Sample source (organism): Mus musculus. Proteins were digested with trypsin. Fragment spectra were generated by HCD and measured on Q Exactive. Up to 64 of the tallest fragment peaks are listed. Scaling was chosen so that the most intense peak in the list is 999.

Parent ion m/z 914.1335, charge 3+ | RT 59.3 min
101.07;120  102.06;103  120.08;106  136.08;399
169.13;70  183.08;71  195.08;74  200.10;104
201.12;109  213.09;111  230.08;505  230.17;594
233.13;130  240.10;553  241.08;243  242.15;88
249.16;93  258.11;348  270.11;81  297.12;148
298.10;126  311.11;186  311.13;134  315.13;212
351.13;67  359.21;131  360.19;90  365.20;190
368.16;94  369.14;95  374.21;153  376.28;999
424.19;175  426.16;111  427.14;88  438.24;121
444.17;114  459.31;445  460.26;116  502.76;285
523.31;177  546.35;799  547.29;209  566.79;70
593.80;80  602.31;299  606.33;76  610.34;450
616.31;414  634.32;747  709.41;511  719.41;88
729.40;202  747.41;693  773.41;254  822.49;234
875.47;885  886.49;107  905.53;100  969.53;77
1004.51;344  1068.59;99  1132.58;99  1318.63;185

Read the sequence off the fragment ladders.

Precursor m/z 914.1335, charge 3+, neutral mass 2739.379 Da.

With water plus a proton (19.018) as the starting point, the y ladder from the C-terminus reads:
y1 376.28: +357.26 = K(+229.16)
y2 523.31: +147.03 = M(+15.99)
y3 610.34: +87.03 = S
y4 773.41: +163.07 = Y
y5 886.49: +113.08 = L/I
From: last y ion; to: whole peptide (MH+); difference: 1853.90 = a gap (residues unknown)

Stepping through the b ions from the N-terminus, beginning from a proton (1.007):
b1 359.21: +358.20 = E with the terminal +229.16
b2 460.26: +101.05 = T
b3 547.29: +87.03 = S
b4 634.32: +87.03 = S
b5 747.41: +113.09 = L/I
b6 875.47: +128.06 = Q
b7 1004.51: +129.04 = E
b8 1132.58: +128.07 = Q
b10 1318.63: +186.05 = tentatively A + D, or E + G, order unknown

Between the cleavages of b 1318.63 and y 886.49, by the precursor mass: 536.27 = a gap (residues unknown)

What the steps support is (tmt)-ETSSLQEQ<gap 186.05><gap 536.27>LYSM(ox)K(tmt); they leave the rest open. I and L are not distinguished.

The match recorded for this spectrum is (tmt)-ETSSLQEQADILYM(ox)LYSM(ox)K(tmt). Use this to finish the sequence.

The gap of 186.05 is AD, calculated 186.064.
The gap of 536.27 is ILYM(ox), calculated 536.267.
The peptide's calculated mass is 2739.375 Da.

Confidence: very high, 99%
Interpreted peaks: {"imm(Q)": 101.07, "imm(E)": 102.06, "imm(Y)": 136.08, "internal QA": 200.10, "internal SL": 201.12, "cleaved tag": 230.17, "internal QE-H2O": 240.10, "internal LQ": 242.15, "internal QE": 258.11, "internal YM(ox)": 311.11, "internal QAD": 315.13, "b1+": 359.21, "y1+": 376.28, "internal LYM(ox)": 424.19, "internal EQAD": 444.17, "y2-CH4SO+": 459.31, "b2+": 460.26, "y2+": 523.31, "y3-CH4SO+": 546.35, "b3+": 547.29, "a4+": 606.33, "y3+": 610.34, "b4-H2O+": 616.31, "b4+": 634.32, "y4-CH4SO+": 709.41, "b5-H2O+": 729.40, "b5+": 747.41, "y4+": 773.41, "y5-CH4SO+": 822.49, "b6+": 875.47, "y5+": 886.49, "y6-CH4SO+": 969.53, "b7+": 1004.51, "b8+": 1132.58, "b10+": 1318.63}